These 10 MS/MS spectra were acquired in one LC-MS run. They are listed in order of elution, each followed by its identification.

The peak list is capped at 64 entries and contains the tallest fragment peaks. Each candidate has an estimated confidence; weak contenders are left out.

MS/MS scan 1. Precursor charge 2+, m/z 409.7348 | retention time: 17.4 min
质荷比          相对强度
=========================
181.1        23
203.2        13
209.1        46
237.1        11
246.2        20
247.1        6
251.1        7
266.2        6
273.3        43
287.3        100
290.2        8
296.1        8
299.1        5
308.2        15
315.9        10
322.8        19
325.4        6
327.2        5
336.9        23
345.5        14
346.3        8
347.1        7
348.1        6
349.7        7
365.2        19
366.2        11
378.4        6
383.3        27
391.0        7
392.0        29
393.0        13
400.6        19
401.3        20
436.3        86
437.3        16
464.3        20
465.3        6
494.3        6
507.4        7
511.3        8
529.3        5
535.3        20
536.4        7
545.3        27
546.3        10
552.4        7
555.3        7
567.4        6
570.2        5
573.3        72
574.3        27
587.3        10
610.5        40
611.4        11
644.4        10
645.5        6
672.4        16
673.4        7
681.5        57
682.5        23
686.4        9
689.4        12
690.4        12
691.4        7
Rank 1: HAVQHVK (high)
Share of listed intensity explained: 55%
Marked peaks: 181.1 is a(2)+; 209.1 is b(2)+; 246.2 is y(2)+; 287.3 is b(5)++; 290.2 is b(3)-H2O+; 308.2 is b(3)+; 383.3 is y(3)+; 436.3 is b(4)+; 437.3 is b(4)+ isotope; 494.3 is y(4)-NH3+; 511.3 is y(4)+; 555.3 is b(5)-H2O+; 573.3 is b(5)+; 574.3 is b(5)+ isotope; 610.5 is y(5)+; 611.4 is y(5)+ isotope; 644.4 is a(6)+; 672.4 is b(6)+; 673.4 is b(6)+ isotope; 681.5 is y(6)+; 682.5 is y(6)+ isotope

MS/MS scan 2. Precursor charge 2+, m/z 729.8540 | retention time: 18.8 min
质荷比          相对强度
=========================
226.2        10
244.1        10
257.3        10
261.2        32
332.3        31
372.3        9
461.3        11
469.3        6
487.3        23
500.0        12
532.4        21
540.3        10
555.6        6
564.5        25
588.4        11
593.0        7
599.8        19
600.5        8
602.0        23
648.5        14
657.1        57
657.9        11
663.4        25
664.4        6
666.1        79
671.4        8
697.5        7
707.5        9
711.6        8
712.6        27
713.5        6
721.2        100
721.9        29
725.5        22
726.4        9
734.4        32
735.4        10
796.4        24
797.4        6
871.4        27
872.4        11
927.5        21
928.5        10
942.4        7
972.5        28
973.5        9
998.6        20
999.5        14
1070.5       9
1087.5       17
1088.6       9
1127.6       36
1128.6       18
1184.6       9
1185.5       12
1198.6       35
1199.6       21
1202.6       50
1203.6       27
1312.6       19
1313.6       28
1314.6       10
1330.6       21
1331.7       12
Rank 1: KKDDTHAMAEANK (high)
Share of listed intensity explained: 87%
Marked peaks: 244.1 is y(2)-NH3+; 257.3 is b(2)+; 261.2 is y(2)+; 332.3 is y(3)+; 372.3 is b(3)+; 461.3 is y(4)+; 469.3 is b(4)-H2O+; 487.3 is b(4)+; 500.0 is b(9)++; 532.4 is y(5)+; 564.5 is b(10)++; 588.4 is b(5)+; 593.0 is y(11)-H2O++; 599.8 is b(11)++; 602.0 is y(11)++; 657.1 is b(12)++ or y(12)-H2O++; 663.4 is y(6)+; 664.4 is y(6)+ isotope; 666.1 is y(12)++; 697.5 is a(6)+; 721.2 is precursor-H2O++; 725.5 is b(6)+; 726.4 is b(6)+ isotope; 734.4 is y(7)+; 735.4 is y(7)+ isotope; 796.4 is b(7)+; 797.4 is b(7)+ isotope; 871.4 is y(8)+; 872.4 is y(8)+ isotope; 927.5 is b(8)+; 928.5 is b(8)+ isotope; 972.5 is y(9)+; 973.5 is y(9)+ isotope; 998.6 is b(9)+; 999.5 is b(9)+ isotope; 1070.5 is y(10)-NH3+; 1087.5 is y(10)+; 1088.6 is y(10)+ isotope; 1127.6 is b(10)+; 1128.6 is b(10)+ isotope; 1185.5 is y(11)-NH3+; 1198.6 is b(11)+; 1199.6 is b(11)+ isotope; 1202.6 is y(11)+; 1203.6 is y(11)+ isotope; 1312.6 is b(12)+; 1313.6 is y(12)-NH3+; 1314.6 is y(12)-NH3+ isotope; 1330.6 is y(12)+; 1331.7 is y(12)+ isotope

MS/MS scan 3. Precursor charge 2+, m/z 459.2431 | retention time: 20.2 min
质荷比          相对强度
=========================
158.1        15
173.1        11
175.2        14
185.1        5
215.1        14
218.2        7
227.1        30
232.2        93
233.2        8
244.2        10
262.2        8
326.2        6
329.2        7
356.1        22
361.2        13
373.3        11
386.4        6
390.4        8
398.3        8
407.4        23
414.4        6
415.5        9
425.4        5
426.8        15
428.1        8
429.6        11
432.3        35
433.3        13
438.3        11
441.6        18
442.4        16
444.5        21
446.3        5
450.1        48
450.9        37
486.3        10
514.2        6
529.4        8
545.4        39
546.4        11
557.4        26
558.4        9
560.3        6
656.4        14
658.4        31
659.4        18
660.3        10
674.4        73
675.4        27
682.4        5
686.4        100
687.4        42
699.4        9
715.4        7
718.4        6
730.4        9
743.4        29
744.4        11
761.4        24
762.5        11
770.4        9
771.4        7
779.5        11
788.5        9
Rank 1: SRELAEGR (high)
Share of listed intensity explained: 63%
Marked peaks: 158.1 is y(1)-NH3+; 175.2 is y(1)+; 215.1 is y(2)-NH3+; 227.1 is b(2)-NH3+; 232.2 is y(2)+; 244.2 is b(2)+; 356.1 is b(3)-NH3+; 361.2 is y(3)+; 373.3 is b(3)+; 432.3 is y(4)+; 433.3 is y(4)+ isotope; 450.1 is precursor-H2O++; 486.3 is b(4)+; 529.4 is a(5)+; 545.4 is y(5)+; 546.4 is y(5)+ isotope; 557.4 is b(5)+; 558.4 is b(5)+ isotope; 656.4 is y(6)-H2O+; 674.4 is y(6)+; 675.4 is y(6)+ isotope; 686.4 is b(6)+; 687.4 is b(6)+ isotope; 715.4 is a(7)+; 743.4 is b(7)+; 744.4 is b(7)+ isotope

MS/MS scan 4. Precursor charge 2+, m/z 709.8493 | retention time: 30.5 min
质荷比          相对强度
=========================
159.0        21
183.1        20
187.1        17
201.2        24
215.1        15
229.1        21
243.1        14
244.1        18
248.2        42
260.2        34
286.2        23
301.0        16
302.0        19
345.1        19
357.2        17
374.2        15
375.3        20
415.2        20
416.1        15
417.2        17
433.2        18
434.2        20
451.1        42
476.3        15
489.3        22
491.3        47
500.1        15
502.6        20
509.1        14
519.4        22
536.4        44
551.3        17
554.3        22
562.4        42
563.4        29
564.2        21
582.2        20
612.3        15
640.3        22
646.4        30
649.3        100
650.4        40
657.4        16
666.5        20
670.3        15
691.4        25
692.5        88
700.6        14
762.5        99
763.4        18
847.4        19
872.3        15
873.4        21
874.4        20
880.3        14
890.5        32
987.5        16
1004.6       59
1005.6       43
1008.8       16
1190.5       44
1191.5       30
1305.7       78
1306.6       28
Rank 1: IDGENQLSAGWTK (high)
Share of listed intensity explained: 51%
Marked peaks: 159.0 is immonium W; 201.2 is a(2)+; 229.1 is b(2)+; 248.2 is y(2)+; 286.2 is b(3)+; 415.2 is b(4)+; 417.2 is y(3)-NH3+; 434.2 is y(3)+; 491.3 is y(4)+; 562.4 is y(5)+; 640.3 is b(6)-NH3+; 649.3 is y(6)+; 650.4 is y(6)+ isotope; 657.4 is b(6)+; 762.5 is y(7)+; 763.4 is y(7)+ isotope; 890.5 is y(8)+; 987.5 is y(9)-NH3+; 1004.6 is y(9)+; 1005.6 is y(9)+ isotope; 1190.5 is y(11)+; 1191.5 is y(11)+ isotope; 1305.7 is y(12)+; 1306.6 is y(12)+ isotope

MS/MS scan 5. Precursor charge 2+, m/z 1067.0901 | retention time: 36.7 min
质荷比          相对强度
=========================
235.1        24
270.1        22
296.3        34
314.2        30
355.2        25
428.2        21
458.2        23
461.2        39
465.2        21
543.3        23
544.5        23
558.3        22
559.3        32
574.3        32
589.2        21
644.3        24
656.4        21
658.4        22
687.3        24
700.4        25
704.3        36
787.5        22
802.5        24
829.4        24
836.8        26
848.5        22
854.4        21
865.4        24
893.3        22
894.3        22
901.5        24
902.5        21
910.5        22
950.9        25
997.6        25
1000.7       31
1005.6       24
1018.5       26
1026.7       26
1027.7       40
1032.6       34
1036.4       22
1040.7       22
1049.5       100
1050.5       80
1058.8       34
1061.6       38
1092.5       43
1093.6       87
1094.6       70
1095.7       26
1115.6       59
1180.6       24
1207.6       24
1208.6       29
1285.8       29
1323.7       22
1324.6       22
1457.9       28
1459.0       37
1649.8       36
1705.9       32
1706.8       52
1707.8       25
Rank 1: AYLNTLGDSVVVVKDDAIIK (fairly high)
Share of listed intensity explained: 17%
Marked peaks: 235.1 is b(2)+; 355.2 is y(3)-H2O+; 559.3 is y(5)+; 656.4 is y(6)-H2O+; 658.4 is b(6)-H2O+; 802.5 is y(7)+; 848.5 is b(8)+; 901.5 is y(8)+; 1000.7 is y(9)+; 1115.6 is b(11)-H2O+; 1285.8 is y(12)+; 1457.9 is y(14)+

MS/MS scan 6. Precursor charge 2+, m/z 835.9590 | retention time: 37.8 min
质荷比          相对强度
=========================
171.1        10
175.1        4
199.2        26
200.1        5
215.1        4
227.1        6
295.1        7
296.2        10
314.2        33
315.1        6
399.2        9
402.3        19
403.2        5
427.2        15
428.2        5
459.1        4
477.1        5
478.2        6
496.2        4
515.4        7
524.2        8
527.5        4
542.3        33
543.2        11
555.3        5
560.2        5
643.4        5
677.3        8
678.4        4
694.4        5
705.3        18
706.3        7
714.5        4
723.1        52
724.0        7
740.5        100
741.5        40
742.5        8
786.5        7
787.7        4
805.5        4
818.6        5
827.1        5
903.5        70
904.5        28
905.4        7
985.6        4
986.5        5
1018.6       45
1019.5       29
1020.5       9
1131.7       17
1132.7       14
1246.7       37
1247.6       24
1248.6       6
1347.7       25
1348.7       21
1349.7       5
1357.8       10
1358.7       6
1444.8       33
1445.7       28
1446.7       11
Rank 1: LIPTDLDYPQIGGLR (high)
Share of listed intensity explained: 67%
Marked peaks: 175.1 is y(1)+; 199.2 is a(2)+; 227.1 is b(2)+; 296.2 is a(3)+; 402.3 is y(4)+; 403.2 is y(4)+ isotope; 515.4 is y(5)+; 643.4 is y(6)+; 723.1 is y(13)++; 740.5 is y(7)+; 741.5 is y(7)+ isotope; 827.1 is precursor-H2O++; 903.5 is y(8)+; 904.5 is y(8)+ isotope; 1018.6 is y(9)+; 1019.5 is y(9)+ isotope; 1131.7 is y(10)+; 1132.7 is y(10)+ isotope; 1246.7 is y(11)+; 1247.6 is y(11)+ isotope; 1347.7 is y(12)+; 1348.7 is y(12)+ isotope; 1444.8 is y(13)+; 1445.7 is y(13)+ isotope

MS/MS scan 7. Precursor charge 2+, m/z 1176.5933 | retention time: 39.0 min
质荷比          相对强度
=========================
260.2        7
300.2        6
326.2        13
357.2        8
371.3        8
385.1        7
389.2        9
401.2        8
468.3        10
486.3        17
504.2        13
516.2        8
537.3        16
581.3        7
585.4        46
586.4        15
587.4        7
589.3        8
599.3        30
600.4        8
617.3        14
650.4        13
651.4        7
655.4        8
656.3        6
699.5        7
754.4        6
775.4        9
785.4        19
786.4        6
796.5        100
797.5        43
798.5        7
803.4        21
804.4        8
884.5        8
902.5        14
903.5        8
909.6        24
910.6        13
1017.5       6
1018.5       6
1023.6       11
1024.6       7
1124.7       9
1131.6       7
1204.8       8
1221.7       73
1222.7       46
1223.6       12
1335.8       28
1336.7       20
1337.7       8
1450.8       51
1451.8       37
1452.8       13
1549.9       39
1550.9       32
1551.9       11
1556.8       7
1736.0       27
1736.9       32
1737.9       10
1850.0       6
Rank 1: TDGTELWVDNPTNLPNPVEIK (high)
Share of listed intensity explained: 82%
Marked peaks: 260.2 is y(2)+; 357.2 is b(4)-H2O+; 371.3 is y(3)-H2O+; 389.2 is y(3)+; 486.3 is b(5)-H2O+; 504.2 is b(5)+; 585.4 is y(5)+; 586.4 is y(5)+ isotope; 589.3 is a(6)+; 599.3 is b(6)-H2O+; 600.4 is b(6)-H2O+ isotope; 617.3 is b(6)+; 699.5 is y(6)+; 775.4 is a(7)+; 785.4 is b(7)-H2O+; 796.5 is y(7)+; 797.5 is y(7)+ isotope; 803.4 is b(7)+; 804.4 is b(7)+ isotope; 884.5 is b(8)-H2O+; 902.5 is b(8)+; 903.5 is b(8)+ isotope; 909.6 is y(8)+; 910.6 is y(8)+ isotope; 1017.5 is b(9)+; 1023.6 is y(9)+; 1024.6 is y(9)+ isotope; 1124.7 is y(10)+; 1131.6 is b(10)+; 1204.8 is y(11)-NH3+; 1221.7 is y(11)+; 1222.7 is y(11)+ isotope; 1335.8 is y(12)+; 1336.7 is y(12)+ isotope; 1450.8 is y(13)+; 1451.8 is y(13)+ isotope; 1549.9 is y(14)+; 1550.9 is y(14)+ isotope; 1556.8 is b(14)+; 1736.0 is y(15)+; 1736.9 is y(15)+ isotope

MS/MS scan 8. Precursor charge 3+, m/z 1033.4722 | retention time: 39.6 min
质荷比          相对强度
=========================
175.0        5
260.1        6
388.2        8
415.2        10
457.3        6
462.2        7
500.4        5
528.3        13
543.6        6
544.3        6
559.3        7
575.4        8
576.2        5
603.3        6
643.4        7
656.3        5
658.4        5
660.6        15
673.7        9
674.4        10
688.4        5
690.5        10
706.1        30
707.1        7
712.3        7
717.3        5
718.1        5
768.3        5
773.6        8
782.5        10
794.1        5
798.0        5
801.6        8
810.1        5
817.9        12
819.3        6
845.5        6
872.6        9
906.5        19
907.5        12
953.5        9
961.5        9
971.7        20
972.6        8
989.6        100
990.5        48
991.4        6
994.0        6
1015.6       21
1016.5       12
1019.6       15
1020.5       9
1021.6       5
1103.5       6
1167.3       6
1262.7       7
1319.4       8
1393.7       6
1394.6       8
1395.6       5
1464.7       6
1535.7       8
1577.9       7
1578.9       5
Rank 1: KEAQSGNEQMSEMLAAMDQISESSQGIAK (high)
Share of listed intensity explained: 41%
Marked peaks: 388.2 is y(4)+; 457.3 is b(4)+; 544.3 is b(5)+; 603.3 is y(6)+; 660.6 is b(12)++; 690.5 is y(7)+; 768.3 is y(15)++; 782.5 is b(14)++; 801.6 is y(8)-H2O+; 817.9 is b(15)++; 906.5 is y(9)+; 907.5 is y(9)+ isotope; 989.6 is y(19)-H2O++; 1019.6 is y(10)+; 1020.5 is y(10)+ isotope; 1103.5 is b(10)+; 1262.7 is y(12)+; 1393.7 is y(13)+; 1464.7 is y(14)+; 1535.7 is y(15)+

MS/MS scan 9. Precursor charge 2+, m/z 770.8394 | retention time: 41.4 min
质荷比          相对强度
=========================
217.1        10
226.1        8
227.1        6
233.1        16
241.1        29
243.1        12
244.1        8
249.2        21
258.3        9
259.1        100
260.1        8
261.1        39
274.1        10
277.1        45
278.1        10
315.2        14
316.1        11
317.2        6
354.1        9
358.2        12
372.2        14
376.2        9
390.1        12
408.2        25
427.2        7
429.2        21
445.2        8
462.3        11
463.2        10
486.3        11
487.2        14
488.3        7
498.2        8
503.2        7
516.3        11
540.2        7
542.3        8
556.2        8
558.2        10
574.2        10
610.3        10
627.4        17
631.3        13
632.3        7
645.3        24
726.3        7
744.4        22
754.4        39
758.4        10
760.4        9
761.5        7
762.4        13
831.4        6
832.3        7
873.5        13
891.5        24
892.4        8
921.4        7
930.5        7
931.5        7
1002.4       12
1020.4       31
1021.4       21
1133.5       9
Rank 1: EFVSEGLEEIMEE (high)
Share of listed intensity explained: 44%
Marked peaks: 249.2 is a(2)+; 259.1 is b(2)-H2O+ or y(2)-H2O+; 277.1 is y(2)+ or b(2)+; 358.2 is b(3)-H2O+; 376.2 is b(3)+; 390.1 is y(3)-H2O+; 408.2 is y(3)+; 445.2 is b(4)-H2O+; 463.2 is b(4)+; 503.2 is y(4)-H2O+; 574.2 is b(5)-H2O+; 631.3 is b(6)-H2O+; 744.4 is b(7)-H2O+; 873.5 is b(8)-H2O+; 891.5 is b(8)+; 931.5 is y(8)-H2O+; 1002.4 is b(9)-H2O+; 1020.4 is b(9)+; 1021.4 is b(9)+ isotope; 1133.5 is b(10)+

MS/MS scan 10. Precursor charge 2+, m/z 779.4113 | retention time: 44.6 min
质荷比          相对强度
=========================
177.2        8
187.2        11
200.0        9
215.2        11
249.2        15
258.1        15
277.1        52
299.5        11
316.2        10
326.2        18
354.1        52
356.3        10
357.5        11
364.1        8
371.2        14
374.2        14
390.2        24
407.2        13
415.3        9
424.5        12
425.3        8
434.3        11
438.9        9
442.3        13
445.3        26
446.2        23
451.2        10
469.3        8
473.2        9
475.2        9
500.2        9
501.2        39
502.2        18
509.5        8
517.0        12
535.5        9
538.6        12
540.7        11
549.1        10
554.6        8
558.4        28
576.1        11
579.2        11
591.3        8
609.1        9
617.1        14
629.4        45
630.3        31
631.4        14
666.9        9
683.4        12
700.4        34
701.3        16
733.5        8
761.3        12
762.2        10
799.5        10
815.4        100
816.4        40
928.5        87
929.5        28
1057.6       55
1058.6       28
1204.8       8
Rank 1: (pyro)-QELFEIDAAIAQVK (high)
Share of listed intensity explained: 51%
Marked peaks: 326.2 is a(3)+; 354.1 is b(3)+; 356.3 is y(3)-H2O+; 374.2 is y(3)+; 445.3 is y(4)+; 473.2 is a(4)+; 501.2 is b(4)+; 558.4 is y(5)+; 629.4 is y(6)+; 683.4 is y(7)-NH3+; 700.4 is y(7)+; 701.3 is y(7)+ isotope; 815.4 is y(8)+; 816.4 is y(8)+ isotope; 928.5 is y(9)+; 1057.6 is y(10)+; 1058.6 is y(10)+ isotope; 1204.8 is y(11)+

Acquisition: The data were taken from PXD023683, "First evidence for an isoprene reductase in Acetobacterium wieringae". Recorded for this sample: organism: enrichment culture (Acetobacterium wieringae and Comamonas sp.); material: cells; medium: H2/bicarbonate minimal medium; treatment: no isoprene; time: 10 days. Protease for the digest: trypsin. Instrument and fragmentation method: Orbitrap Fusion Lumos, HCD. Fragment masses are of low resolution, good to about 0.5 m/z.